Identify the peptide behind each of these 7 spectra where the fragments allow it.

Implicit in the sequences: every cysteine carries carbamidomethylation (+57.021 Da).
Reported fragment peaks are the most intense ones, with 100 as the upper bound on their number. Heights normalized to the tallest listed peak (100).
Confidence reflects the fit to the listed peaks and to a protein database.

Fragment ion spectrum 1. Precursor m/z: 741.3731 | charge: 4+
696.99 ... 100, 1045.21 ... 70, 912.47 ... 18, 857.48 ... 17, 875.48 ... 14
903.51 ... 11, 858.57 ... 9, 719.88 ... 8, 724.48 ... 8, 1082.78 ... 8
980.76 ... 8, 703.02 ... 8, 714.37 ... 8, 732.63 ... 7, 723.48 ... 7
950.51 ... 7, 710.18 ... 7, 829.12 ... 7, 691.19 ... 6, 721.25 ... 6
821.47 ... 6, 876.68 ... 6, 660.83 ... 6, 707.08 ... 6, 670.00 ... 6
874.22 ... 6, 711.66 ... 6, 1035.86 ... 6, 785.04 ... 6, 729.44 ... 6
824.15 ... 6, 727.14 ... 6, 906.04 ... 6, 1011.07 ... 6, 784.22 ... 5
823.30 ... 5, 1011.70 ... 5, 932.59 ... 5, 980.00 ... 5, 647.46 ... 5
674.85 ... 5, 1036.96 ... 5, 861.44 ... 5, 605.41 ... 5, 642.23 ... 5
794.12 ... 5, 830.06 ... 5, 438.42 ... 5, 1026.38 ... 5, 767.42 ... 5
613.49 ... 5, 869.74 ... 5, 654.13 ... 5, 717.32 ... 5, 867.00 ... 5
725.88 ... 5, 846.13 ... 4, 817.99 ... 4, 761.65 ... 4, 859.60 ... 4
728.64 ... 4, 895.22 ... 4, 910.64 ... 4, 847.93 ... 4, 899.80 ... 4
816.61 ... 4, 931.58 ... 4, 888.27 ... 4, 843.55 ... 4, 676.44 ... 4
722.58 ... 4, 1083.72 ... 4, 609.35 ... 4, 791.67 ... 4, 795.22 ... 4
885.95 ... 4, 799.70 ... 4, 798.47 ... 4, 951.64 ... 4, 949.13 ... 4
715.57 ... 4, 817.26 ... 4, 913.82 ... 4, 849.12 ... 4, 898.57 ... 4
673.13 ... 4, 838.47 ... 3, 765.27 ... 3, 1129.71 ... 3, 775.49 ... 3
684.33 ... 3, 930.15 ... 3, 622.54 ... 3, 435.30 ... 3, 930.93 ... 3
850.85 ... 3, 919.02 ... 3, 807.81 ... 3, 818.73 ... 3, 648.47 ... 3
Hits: no peptide assigned
Measured neutral mass: 2961.463 Da

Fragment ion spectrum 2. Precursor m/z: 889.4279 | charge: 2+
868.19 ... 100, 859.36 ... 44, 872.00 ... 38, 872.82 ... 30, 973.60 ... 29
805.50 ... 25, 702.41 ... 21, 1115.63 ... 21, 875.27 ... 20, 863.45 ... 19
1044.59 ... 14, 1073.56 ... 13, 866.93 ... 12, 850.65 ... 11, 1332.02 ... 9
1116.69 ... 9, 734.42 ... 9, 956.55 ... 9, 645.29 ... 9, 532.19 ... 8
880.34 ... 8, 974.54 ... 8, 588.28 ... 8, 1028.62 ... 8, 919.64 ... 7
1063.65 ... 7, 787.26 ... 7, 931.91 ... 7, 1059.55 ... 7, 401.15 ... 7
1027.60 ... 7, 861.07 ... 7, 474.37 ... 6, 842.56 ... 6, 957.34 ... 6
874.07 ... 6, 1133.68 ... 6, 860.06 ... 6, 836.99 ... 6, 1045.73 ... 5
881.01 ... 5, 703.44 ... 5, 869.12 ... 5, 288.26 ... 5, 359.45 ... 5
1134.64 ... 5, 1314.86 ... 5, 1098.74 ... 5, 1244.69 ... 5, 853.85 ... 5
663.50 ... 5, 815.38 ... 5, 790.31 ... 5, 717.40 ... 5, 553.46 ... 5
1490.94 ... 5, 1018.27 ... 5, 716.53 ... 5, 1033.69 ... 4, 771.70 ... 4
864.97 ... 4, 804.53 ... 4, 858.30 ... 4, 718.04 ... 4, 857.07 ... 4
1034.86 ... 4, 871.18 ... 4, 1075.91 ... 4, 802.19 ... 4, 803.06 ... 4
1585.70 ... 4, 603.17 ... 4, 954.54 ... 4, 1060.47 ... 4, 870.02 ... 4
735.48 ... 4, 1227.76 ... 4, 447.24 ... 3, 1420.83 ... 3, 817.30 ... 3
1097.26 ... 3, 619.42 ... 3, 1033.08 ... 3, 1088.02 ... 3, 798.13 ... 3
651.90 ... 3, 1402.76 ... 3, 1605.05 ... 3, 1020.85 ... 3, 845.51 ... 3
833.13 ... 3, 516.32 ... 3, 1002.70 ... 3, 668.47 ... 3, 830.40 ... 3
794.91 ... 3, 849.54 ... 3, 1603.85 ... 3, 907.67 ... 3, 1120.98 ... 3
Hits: unidentified
Measured neutral mass: 1776.841 Da

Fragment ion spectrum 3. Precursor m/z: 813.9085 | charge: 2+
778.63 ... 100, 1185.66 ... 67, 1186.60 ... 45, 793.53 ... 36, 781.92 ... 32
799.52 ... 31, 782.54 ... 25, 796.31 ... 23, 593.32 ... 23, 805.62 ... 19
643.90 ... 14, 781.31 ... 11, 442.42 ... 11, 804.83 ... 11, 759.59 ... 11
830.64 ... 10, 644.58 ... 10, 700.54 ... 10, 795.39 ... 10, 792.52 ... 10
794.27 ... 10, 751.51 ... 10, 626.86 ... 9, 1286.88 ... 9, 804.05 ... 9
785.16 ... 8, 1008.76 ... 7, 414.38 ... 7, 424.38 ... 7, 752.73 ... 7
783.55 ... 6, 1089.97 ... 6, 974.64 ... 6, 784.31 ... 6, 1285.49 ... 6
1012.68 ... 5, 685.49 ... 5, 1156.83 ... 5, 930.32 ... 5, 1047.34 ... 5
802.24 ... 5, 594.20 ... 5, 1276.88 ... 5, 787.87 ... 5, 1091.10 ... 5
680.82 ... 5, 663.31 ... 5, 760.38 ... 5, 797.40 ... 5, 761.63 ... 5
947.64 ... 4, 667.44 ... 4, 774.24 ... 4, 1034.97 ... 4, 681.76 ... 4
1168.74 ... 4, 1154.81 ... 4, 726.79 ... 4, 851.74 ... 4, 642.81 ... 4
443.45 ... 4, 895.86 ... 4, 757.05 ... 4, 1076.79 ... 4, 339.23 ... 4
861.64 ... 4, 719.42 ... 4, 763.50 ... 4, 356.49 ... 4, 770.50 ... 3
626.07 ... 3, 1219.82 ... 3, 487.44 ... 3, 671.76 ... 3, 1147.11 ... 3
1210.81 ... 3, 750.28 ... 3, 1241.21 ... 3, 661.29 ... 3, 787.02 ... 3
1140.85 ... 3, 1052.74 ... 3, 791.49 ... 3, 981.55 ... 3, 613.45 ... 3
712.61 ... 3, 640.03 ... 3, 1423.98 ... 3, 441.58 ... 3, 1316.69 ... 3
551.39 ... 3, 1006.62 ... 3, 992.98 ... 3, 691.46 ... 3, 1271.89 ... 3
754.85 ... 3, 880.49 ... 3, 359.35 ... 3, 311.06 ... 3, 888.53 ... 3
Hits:
#1 EYKVVGRCLPT[Phospho]PK: fairly high
#2 EY[Phospho]KVVGRCLPTPK: very low
Calculated mass: 1625.8001 Da
Share of listed intensity explained: 18%
From protein: Large ribosomal subunit protein eL20 (Rpl18a, P62717)
Position in protein: 9-21
Measured neutral mass: 1625.802 Da
Peak identities (first sequence):
- b10-17, 1185.66
- b10-17 M+1, 1186.60
- precursor-18^2, 804.83
- y12-98^2, 700.54
- y6, 795.39
- y4-98, 424.38
- y11-18, 1316.69

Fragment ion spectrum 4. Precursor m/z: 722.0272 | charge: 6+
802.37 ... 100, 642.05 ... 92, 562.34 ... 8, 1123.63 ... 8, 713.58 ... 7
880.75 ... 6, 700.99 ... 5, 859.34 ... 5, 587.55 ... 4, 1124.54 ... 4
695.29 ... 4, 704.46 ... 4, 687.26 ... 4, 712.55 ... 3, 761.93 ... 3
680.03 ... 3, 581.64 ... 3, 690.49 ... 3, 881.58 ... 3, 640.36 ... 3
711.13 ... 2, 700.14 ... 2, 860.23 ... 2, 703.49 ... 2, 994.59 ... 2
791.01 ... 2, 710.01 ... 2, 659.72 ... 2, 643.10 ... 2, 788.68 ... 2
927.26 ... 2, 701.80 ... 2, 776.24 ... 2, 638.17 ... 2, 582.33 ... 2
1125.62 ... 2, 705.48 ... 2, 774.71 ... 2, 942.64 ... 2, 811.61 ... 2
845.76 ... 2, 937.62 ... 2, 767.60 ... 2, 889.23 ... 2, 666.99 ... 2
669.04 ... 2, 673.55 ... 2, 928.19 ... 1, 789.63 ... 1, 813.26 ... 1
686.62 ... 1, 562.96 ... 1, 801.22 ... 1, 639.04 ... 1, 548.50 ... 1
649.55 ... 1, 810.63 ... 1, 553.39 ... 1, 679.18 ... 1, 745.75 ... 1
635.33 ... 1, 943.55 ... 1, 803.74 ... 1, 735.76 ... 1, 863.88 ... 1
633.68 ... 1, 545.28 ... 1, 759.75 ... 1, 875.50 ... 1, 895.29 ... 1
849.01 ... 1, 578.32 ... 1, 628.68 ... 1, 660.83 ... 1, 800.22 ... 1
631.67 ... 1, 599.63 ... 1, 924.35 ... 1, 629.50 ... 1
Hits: no peptide assigned
Measured neutral mass: 4326.120 Da

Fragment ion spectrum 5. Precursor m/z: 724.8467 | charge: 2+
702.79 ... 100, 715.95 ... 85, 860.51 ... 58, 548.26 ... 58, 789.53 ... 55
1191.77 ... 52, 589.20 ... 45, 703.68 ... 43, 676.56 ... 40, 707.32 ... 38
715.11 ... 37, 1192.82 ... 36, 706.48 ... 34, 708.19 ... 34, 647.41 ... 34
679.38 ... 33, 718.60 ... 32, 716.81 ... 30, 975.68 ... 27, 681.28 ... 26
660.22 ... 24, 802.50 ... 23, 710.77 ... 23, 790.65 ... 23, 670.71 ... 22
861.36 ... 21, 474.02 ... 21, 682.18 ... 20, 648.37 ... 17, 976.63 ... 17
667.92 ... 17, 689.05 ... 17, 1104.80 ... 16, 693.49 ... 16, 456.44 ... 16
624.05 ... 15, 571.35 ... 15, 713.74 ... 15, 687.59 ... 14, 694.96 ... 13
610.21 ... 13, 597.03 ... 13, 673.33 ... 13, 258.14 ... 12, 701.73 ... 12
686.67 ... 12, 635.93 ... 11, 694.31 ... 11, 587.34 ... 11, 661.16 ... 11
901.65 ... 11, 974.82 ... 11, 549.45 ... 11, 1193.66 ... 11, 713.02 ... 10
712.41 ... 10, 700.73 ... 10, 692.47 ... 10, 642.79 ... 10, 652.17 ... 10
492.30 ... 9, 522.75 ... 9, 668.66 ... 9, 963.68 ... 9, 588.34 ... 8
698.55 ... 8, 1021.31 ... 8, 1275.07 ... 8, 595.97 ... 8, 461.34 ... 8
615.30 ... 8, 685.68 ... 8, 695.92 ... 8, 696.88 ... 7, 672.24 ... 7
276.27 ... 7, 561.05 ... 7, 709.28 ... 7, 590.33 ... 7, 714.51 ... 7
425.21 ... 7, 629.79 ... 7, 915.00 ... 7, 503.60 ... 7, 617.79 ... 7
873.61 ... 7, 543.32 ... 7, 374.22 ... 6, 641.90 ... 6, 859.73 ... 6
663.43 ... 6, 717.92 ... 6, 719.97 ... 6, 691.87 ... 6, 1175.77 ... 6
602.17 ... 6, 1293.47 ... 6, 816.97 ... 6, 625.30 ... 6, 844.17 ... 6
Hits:
#1 PCSEDAAAVSASKR: high
Calculated mass: 1447.6725 Da
Share of listed intensity explained: 42%
From protein: Deoxyuridine 5'-triphosphate nucleotidohydrolase (Dut, Q9CQ43)
Position in protein: 2-15
Measured neutral mass: 1447.679 Da
Peak identities:
- precursor-18^2, 715.95
- y9, 860.51
- y5, 548.26
- y8, 789.53
- y12, 1191.77
- b5, 589.20
- y13^2, 676.56
- y12 M+1, 1192.82
- y6, 647.41
- y7, 718.60
- y10, 975.68
- b6, 660.22
- b8, 802.50
- y8 M+1, 790.65
- y9 M+1, 861.36
- b4, 474.02
- y6 M+1, 648.37
- y10 M+1, 976.63
- y11, 1104.80
- b5-18, 571.35
- b2, 258.14
- b6 M+1, 661.16
- y5 M+1, 549.45
- y4, 461.34
- b5 M+1, 590.33

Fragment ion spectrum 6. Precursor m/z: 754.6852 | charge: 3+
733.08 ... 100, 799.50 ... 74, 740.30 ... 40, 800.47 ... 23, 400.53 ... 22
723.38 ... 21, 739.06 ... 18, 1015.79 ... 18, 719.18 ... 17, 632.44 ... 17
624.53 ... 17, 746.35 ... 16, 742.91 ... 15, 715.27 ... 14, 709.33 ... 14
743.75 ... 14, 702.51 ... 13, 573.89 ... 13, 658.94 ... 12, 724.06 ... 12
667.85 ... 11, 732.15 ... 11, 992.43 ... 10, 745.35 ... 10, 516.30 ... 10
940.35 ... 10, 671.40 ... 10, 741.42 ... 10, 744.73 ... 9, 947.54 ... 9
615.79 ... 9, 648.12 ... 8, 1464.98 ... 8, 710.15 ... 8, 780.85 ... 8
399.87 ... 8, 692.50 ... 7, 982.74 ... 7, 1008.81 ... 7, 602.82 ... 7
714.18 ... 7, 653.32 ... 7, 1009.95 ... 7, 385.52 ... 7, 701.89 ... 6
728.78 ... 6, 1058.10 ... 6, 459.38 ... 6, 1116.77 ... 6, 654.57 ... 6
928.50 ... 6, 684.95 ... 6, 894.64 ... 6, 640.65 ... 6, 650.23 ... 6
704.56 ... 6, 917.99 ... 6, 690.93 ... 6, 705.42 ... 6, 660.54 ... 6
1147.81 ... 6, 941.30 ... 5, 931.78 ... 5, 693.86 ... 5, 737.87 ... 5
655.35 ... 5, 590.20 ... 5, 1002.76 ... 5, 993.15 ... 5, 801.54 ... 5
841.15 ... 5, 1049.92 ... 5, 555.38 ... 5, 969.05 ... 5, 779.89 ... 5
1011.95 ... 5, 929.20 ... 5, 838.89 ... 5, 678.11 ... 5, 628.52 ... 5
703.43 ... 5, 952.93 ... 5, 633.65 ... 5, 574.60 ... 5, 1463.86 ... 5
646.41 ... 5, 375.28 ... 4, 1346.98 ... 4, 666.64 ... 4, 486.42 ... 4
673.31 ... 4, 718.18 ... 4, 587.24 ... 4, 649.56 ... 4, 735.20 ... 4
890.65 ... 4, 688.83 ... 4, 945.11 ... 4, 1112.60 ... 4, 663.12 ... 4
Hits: unidentified
Measured neutral mass: 2261.034 Da

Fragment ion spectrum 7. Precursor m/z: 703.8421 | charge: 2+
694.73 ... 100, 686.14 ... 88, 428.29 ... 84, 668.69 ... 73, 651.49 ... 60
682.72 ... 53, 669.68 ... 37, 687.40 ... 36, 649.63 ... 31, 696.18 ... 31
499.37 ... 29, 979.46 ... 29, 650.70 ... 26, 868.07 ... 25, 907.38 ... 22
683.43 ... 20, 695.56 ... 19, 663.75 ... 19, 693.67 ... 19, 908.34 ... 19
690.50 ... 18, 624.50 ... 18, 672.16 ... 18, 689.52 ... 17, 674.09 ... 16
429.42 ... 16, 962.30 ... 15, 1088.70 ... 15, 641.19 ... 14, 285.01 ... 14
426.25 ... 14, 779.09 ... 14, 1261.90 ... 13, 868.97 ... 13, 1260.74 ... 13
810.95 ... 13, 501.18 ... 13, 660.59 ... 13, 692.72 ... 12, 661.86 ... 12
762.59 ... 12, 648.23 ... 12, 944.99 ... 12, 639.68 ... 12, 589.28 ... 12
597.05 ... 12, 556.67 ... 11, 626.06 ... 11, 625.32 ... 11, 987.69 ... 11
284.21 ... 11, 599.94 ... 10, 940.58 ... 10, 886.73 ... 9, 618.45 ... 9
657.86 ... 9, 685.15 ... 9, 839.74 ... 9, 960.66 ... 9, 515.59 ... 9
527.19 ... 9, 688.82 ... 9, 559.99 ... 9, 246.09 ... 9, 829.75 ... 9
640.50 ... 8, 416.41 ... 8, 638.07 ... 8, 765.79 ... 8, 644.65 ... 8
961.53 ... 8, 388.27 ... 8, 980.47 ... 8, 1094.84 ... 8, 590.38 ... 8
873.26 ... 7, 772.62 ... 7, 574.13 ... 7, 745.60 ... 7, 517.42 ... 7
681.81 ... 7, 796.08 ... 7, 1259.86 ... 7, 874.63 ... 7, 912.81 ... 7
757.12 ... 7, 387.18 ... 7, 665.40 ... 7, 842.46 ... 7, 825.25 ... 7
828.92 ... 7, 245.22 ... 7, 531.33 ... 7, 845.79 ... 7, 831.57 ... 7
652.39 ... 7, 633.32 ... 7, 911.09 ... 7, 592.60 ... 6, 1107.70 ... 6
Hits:
#1 [Acetyl]-CLAT[Phospho]GPGIAPTVK: high
Calculated mass: 1405.6677 Da
Share of listed intensity explained: 10%
From protein: Filamin-B (Flnb, Q80X90)
Position in protein: 1617-1629
Measured neutral mass: 1405.670 Da
Peak identities:
- precursor-18^2, 694.73
- y4-18, 426.25
- b7, 779.09
- b12, 1260.74
- b5-98, 527.19
- y2, 246.09
- b3, 387.18

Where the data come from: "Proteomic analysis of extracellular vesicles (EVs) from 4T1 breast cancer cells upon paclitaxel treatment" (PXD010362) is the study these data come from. Organism(s): Mus musculus. Instrument used: LTQ Orbitrap Elite. Fragment masses are of low resolution, good to about 0.5 m/z.